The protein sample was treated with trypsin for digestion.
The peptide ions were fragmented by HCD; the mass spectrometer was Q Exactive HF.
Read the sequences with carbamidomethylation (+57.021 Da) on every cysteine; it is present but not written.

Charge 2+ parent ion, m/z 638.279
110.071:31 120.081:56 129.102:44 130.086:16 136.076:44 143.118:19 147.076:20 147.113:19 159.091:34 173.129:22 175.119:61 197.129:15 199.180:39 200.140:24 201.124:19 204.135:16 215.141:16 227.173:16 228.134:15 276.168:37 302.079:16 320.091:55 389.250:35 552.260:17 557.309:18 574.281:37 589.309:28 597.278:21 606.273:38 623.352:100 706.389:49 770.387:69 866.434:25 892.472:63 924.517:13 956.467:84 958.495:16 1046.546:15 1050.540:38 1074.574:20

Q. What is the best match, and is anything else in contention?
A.
- DGM[Oxidation]WM[Oxidation]SFLTR | 0.99

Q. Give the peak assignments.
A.
623.352: y5
956.467: y7
770.387: y6
892.472: y7-64
175.119: y1
120.081: immonium F
320.091: b3
706.389: y6-64
276.168: y2
389.250: y3
159.091: immonium W
552.260: y8(2+)
215.141: int. LT
302.079: b3-18
197.129: int. LT-18

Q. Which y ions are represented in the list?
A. y1, y2, y3, y5, y6, y7 and y8.

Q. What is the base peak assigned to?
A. m/z 623.352 = y5; the last 5 residues (SFLTR), charge 1+.

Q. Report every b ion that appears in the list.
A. b3.